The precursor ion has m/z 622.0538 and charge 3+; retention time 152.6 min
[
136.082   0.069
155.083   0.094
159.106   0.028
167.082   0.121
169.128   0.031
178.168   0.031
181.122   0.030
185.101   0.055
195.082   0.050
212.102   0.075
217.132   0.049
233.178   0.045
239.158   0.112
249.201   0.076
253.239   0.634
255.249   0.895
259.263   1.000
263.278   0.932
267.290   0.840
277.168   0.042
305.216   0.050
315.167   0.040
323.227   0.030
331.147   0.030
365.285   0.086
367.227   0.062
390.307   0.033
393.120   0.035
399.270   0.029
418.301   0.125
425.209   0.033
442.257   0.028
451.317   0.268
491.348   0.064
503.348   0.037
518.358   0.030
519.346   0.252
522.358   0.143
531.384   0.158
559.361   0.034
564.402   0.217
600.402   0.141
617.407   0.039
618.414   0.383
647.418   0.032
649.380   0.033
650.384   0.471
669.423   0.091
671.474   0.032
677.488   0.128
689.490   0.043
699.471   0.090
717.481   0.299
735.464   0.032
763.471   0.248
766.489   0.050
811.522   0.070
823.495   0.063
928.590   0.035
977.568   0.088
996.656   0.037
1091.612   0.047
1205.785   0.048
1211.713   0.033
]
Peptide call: [TMTpro]-ILSVPNIGPFAK[TMTpro]
Chance of being right: 99%
Elemental formula: C76[13C]14H148N16[15N]4O21
Monoisotopic mass: 1863.1479 Da
Matched intensity: 21%
Protein: E3 ubiquitin-protein ligase RNF213 (Rnf213, A0A9J7H2D3)
Order not fixed by the main ion series: P5-N6
Peaks accounted for: 305.216 whole tag, 390.307 a1, 418.301 b1, 451.317 y1, 522.358 y2, 531.384 b2, 600.402 b3-H2O, 618.414 b3, 669.423 y3, 689.490 a4, 699.471 b4-H2O, 717.481 b4, 766.489 y4, 823.495 y5, 928.590 b6

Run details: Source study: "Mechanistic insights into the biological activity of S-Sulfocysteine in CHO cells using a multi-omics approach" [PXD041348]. The sample derives from Cricetulus griseus. Recorded for this sample: run type: fraction series; strain: CHO-K1 GS; material: cells; extract: tryptic peptides, high pH reversed-phase fraction; fraction: fraction 4. Proteolysis: trypsin. Instrument = timsTOF Pro.